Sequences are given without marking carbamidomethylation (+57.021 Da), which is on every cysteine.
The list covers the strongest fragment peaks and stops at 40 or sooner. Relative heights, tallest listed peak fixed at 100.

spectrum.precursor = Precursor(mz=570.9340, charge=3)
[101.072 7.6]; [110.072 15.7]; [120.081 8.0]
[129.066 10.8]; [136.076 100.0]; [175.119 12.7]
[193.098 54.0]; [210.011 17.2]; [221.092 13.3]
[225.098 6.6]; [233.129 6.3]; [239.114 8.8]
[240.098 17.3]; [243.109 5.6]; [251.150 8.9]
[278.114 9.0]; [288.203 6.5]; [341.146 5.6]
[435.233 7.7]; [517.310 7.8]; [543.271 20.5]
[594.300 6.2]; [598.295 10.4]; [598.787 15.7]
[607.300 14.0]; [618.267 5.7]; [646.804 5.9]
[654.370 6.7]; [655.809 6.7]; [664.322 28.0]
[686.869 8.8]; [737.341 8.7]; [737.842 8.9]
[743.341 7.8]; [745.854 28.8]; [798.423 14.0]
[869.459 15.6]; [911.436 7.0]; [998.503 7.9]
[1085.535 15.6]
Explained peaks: 175.119 [y(1) +R], 517.310 [y(4) +TIQ], 654.370 [y(5) +H], 798.423 [y(7) +GS], 869.459 [y(8) +A], 435.233 [y(8)²⁺], 998.503 [y(9) +E], 1085.535 [y(10) +S], 543.271 [y(10)²⁺], 607.300 [y(11)²⁺ +Q], 664.322 [y(12)²⁺ +N], 745.854 [y(13)²⁺ +Y], 221.092 [b(2) +GY], 598.295 [y(11)-H2O²⁺], 598.787 [y(11)-NH3²⁺], 655.809 [y(12)-NH3²⁺], 737.341 [y(13)-NH3²⁺], 193.098 [a(2)], 129.066 [internal AG], 225.098 [internal SH], 239.114 [internal HT], 243.109 [internal NQ], 278.114 [internal YN], 101.072 [imm. Q], 110.072 [imm. H], 136.076 [imm. Y], 737.842 [y(13)-NH3²⁺+i]
Suggested sequence: GYYNQSEAGSHTIQR
Assignment confidence: confident
Chemical formula: C72H107N23O26
Precursor error: +2.6 ppm
Share of listed intensity explained: 81%
Bond coverage: 10 of 14
Order not shown by the fragments: G1-Y2, G9-S10, T12-Q14

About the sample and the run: Origin (species): Homo sapiens. Fragmentation by HCD.